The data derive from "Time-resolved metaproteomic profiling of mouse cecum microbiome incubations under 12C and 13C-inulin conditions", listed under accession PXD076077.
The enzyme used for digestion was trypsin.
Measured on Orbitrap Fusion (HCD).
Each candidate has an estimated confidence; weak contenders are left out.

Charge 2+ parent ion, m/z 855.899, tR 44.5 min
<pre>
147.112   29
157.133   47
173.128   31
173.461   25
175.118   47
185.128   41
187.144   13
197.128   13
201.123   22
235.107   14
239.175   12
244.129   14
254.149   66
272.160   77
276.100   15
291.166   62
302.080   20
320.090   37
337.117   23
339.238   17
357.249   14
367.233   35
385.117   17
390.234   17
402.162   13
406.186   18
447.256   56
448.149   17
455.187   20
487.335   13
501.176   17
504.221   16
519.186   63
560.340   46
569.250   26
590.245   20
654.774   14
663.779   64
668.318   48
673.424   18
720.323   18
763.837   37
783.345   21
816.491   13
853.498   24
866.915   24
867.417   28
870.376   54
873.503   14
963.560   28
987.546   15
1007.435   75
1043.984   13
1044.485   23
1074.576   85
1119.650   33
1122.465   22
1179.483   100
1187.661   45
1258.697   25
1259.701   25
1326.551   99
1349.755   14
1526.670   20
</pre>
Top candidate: ALSIFGDHSDVYAC[Carbamidomethyl]R
Confidence: 0.99
Cleavages seen: 12 of 14
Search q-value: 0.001
Specificity: one end was not made by the enzyme
Ion assignments: y10 (1179.483); y11 (1326.551); b3 (272.160); y8 (1007.435); b3-18 (254.149); y11^2 (663.779); y7 (870.376); y5 (668.318); a2 (157.133); y1 (175.118); b2 (185.128); y13^2 (763.837); b4-18 (367.233); int. LS-28 (173.128); y4 (569.250); int. LS (201.123); y9 (1122.465); y6 (783.345); y13 (1526.670); y10^2 (590.245); y12^2 (720.323); y3 (406.186); y8^2 (504.221); int. YA (235.107); y11-18^2 (654.774)